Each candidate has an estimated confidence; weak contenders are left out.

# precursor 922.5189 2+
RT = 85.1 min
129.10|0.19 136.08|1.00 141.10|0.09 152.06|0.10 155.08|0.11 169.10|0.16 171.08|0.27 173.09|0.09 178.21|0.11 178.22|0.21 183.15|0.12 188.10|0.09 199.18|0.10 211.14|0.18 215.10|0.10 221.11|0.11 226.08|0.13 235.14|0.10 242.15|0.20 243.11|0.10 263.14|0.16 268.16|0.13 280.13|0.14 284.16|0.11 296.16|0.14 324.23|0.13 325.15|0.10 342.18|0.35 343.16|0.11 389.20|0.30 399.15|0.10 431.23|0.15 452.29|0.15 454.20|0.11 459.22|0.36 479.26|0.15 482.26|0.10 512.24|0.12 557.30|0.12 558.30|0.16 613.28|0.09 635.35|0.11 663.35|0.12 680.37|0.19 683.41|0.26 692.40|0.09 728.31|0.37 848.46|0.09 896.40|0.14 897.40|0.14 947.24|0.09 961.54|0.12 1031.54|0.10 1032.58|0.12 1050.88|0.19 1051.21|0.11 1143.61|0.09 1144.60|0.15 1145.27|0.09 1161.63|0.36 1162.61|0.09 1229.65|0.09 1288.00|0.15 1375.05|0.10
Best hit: LIAGGPGNPALAEPLIQNV
Assignment confidence: 90%
Formula: C83H138N22O25
Calculated monoisotopic mass: 1843.0203 Da
Precursor error: +1.6 ppm
Bonds covered: 5 of 18
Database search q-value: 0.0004
Stretches of unproven order: L1-N8, P9-A10, P14-V19
Peak labels: [(199.18, "a2"), (215.10, "y2-17"), (342.18, "y3-18"), (343.16, "y3-17"), (663.35, "b8-17"), (680.37, "b8"), (683.41, "y6"), (848.46, "b10"), (961.54, "b11"), (1032.58, "b12"), (1143.61, "b13-18"), (1144.60, "b13-17"), (1161.63, "b13")]

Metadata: This one is from Homo sapiens. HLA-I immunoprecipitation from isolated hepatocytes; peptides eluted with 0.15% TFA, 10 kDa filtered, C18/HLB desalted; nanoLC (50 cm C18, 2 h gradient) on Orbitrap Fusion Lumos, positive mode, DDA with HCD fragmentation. These are peptides measured without any protease digest. Spectra were recorded on Orbitrap Fusion Lumos using HCD fragmentation.